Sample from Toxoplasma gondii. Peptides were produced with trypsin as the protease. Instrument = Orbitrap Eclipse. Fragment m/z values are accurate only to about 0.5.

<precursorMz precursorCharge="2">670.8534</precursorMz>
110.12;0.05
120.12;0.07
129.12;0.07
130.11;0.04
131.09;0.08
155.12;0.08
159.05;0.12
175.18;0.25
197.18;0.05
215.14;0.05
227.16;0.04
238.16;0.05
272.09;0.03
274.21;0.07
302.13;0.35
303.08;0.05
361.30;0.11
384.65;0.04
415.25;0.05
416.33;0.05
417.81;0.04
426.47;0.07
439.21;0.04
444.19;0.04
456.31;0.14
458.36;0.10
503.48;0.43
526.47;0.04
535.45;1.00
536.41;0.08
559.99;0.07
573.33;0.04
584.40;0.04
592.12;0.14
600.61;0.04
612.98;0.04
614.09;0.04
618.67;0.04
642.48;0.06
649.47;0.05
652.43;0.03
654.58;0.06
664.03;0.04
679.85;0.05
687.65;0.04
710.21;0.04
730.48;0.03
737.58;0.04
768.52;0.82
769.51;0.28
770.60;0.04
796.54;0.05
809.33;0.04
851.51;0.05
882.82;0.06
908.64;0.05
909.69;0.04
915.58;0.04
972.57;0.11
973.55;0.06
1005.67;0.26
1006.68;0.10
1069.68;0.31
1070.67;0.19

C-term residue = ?
The residue is arginine (R).

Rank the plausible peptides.
SALPGM[Oxidation]PSQPLAR [99%]

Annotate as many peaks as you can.
y1 175.18
y4 456.31
y5 584.40
y7 768.52
y8 915.58
y8++ 458.36
y9 972.57
y10 1069.68
y10++ 535.45
y11++ 592.12
b2 159.05
b3 272.09
b5 426.47
b6 573.33
b7-H2O 652.43
a2 131.09
y7 M+1 769.51
y9 M+1 973.55
y10 M+1 1070.67

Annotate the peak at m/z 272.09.
m/z 272.09, ion b3, the first 3 residues (SAL), charge 1+.

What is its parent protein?
Uncharacterized protein (TGME49_244470, S8GFE9), residues 283 to 295.

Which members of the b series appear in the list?
b2, b3, b5 and b6.